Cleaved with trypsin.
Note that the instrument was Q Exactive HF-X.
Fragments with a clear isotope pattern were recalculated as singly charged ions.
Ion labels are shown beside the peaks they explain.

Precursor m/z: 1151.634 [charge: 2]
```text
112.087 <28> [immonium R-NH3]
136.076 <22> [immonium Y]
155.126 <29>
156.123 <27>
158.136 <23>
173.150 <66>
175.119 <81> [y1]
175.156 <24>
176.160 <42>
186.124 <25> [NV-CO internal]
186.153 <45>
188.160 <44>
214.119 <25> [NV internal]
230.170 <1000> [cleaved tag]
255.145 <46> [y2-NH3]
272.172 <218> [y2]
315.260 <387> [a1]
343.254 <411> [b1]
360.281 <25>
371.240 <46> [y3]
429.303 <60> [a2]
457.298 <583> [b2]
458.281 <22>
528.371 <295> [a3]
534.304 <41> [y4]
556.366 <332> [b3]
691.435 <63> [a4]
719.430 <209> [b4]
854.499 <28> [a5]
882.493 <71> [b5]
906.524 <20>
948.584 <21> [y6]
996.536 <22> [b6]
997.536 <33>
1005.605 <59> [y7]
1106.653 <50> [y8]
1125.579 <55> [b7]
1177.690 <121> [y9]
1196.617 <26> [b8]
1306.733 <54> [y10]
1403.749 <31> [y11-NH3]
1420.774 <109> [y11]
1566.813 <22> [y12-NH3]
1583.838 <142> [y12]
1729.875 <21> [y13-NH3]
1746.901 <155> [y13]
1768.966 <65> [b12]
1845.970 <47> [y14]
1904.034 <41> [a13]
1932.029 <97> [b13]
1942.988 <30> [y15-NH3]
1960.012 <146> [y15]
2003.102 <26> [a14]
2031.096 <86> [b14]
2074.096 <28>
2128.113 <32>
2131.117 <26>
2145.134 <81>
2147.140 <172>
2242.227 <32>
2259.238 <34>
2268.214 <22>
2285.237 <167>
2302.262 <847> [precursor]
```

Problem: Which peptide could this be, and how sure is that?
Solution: [+229.1629]-INVYYNEATGGK[+229.1629]YVPR
Conf.: high, 99%

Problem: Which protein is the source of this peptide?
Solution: Tubulin beta-4B chain (TUBB4B, P68371), residues 47 to 62.

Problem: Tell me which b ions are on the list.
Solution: b1, b2, b3, b4, b5, b6, b7, b8, b12, b13 and b14.

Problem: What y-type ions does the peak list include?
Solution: y1, y2, y3, y4, y6, y7, y8, y9, y10, y11, y12, y13, y14 and y15.

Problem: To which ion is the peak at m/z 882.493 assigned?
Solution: m/z 882.493: b5, the first 5 residues (INVYY), charge 1+.